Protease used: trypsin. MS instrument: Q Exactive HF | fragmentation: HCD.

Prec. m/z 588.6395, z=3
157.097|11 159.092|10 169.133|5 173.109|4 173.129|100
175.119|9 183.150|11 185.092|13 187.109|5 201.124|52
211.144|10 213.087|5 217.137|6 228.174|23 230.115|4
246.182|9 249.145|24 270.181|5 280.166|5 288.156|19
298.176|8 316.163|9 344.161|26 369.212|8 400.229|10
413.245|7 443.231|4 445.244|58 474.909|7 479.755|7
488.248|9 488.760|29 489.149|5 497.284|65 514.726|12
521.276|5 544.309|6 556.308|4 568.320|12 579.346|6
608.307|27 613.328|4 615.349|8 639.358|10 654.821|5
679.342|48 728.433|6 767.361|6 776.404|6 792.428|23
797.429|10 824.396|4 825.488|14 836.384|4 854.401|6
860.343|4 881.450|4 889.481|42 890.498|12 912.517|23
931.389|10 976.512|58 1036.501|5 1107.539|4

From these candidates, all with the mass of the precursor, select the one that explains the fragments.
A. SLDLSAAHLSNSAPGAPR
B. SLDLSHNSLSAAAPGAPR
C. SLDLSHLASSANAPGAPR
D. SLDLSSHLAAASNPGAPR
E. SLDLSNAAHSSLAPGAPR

Candidate B. Series b and y, matched ions: 6 for A, 9 for B, 6 for C, 5 for D and 6 for E.

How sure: very strong, 99%
Marked peaks:
173.129  a2
497.284  y5
201.124  b2
249.145  y5^2+
288.156  a3
568.320  y6
797.429  y9
639.358  y7
400.229  y4
175.119  y1
854.401  b8
1036.501  b10-H2O
1107.539  b11-H2O
230.115  SAA internal
836.384  b8-H2O